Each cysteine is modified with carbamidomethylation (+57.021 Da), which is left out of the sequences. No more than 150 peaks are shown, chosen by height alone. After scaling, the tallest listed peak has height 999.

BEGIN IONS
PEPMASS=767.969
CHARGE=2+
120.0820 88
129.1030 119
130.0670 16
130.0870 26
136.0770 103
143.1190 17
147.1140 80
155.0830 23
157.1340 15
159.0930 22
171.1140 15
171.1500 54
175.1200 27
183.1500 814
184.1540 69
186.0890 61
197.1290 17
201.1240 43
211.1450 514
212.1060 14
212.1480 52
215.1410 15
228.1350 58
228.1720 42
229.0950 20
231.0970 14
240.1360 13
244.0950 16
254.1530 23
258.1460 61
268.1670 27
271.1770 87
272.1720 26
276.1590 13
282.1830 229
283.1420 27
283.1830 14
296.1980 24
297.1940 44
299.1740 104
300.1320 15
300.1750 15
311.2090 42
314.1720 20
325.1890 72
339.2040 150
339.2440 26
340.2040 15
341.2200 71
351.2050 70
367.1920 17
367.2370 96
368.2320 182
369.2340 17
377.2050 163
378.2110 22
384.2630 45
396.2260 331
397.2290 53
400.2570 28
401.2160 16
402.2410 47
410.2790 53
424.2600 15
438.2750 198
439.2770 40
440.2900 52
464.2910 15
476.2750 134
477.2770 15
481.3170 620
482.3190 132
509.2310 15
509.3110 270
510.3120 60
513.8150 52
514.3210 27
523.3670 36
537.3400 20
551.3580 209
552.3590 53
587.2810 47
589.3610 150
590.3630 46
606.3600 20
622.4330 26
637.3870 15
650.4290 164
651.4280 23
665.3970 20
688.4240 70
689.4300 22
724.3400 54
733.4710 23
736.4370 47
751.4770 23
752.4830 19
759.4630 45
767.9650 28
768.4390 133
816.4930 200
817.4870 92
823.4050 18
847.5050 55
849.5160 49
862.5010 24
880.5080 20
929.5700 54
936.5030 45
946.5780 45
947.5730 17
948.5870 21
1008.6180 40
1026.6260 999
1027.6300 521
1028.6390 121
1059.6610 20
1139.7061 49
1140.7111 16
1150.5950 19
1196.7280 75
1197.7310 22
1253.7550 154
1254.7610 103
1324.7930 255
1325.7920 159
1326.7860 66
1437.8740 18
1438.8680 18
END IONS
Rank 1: PLAGGLPIGAVLVTEK, very strong, 99%
Mods: none
Cleavages seen: 15 of 15
Assignments: 1026.6260 (y10), 183.1500 (a2), 481.3170 (a6), 1027.6300 (y10 isotope), 211.1450 (b2), 396.2260 (b5), 509.3110 (b6), 1324.7930 (y14), 282.1830 (b3), 551.3580 (internal-PIGAVL), 816.4930 (y8), 438.2750 (internal-PIGAV), 368.2320 (a5), 377.2050 (y3), 1325.7920 (y14 isotope), 1253.7550 (y13), 589.3610 (y5), 339.2040 (b4), 476.2750 (y4), 482.3190 (a6 isotope), 1028.6390 (y10 2nd isotope), 129.1030 (y1-H2O), 299.1740 (internal-LAGG), 1254.7610 (y13 isotope), 147.1140 (y1), 1196.7280 (y12), 325.1890 (internal-GGLP), 341.2200 (internal-IGAV), 688.4240 (y6), 184.1540 (a2 isotope), 1326.7860 (y14 2nd isotope), 258.1460 (y2-H2O), 186.0890 (internal-AGG), 510.3120 (b6 isotope), 228.1350 (internal-GGL), 847.5050 (b10), 929.5700 (y9), 397.2290 (b5 isotope), 552.3590 (internal-PIGAVL isotope), 212.1480 (b2 isotope), 513.8150 (y10++), 1139.7061 (y11), 590.3630 (y5 isotope), 946.5780 (b11), 759.4630 (y7), 201.1240 (internal-VT), 311.2090 (a4), 1008.6180 (y10-H2O), 439.2770 (internal-PIGAV isotope), 767.9650 (precursor++), 514.3210 (y10++ isotope), 268.1670 (internal-GLP), 130.0870 (y1-NH3), 378.2110 (y3 isotope), 1197.7310 (y12 isotope), 689.4300 (y6 isotope), 606.3600 (b7), 1059.6610 (b12), 1438.8680 (y15 isotope), 1437.8740 (y15), 369.2340 (a5 isotope), 143.1190 (internal-GL-CO), 947.5730 (b11 isotope), 1140.7111 (y11 isotope), 171.1140 (internal-GL), 477.2770 (y4 isotope), 340.2040 (b4 isotope), 300.1750 (internal-LAGG isotope), 231.0970 (internal-TE), 276.1590 (y2)

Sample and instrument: The sample under study is from Arabidopsis thaliana. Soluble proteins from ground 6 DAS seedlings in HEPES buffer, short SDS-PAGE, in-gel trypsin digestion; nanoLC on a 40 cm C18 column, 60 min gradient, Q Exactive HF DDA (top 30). The sample: strain: Col-0; genotype: wild type; material: seedlings (cotyledons); treatment: lincomycin; time: 6 days after sowing; extract: soluble protein fraction. Digestion protease: trypsin.